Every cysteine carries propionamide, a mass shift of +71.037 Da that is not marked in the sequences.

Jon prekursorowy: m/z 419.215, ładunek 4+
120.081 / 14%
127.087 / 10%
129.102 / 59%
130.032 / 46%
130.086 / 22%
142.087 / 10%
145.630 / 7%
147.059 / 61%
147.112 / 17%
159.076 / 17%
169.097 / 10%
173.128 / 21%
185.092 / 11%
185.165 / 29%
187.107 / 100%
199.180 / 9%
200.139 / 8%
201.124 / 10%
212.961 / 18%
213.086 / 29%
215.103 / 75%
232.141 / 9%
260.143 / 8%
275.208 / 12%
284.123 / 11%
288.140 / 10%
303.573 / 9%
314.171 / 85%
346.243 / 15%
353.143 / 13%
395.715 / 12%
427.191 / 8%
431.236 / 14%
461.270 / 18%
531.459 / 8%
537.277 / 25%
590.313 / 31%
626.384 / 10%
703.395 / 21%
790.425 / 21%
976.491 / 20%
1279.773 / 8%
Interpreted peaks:
y1 +K 147.11
y2 +K 275.21
y3 +A 346.24
y4 +D 461.27
y5 +E 590.31
y6 +L 703.40
y7 +S 790.43
y7²⁺ 395.72
y8²⁺ +A 431.24
y9 +D 976.49
y10²⁺ +P 537.28
b2 +DV 215.10
b3 +V 314.17
y1-H2O 129.10
y1-NH3 130.09
a2 187.11
internal AS 159.08
internal SL-CO 173.13
internal PD-CO 185.09
internal AK 200.14
internal SL 201.12
internal PD 213.09
internal PDA 284.12
Likeliest peptide: DVVICPDASLEDAKK
Conf.: 0.99
PTMs: only the fixed ones | Chemical formula: C71H120N18O26S | Explained intensity: 69% | Cleavages seen: 12 of 14 | Taxon: Bos taurus | Observed mass: 1672.831 Da | Order not fixed by the main ion series: D1-V2, I4-C5

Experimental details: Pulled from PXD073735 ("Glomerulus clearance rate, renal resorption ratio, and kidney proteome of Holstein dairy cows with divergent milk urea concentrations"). Species sampled: Bos taurus. Sample conditions: strain: German Holstein; material: kidney cortex and medulla; medium: total mixed ration, 15% crude protein. The digesting enzyme was trypsin. MS instrument: Q Exactive HF.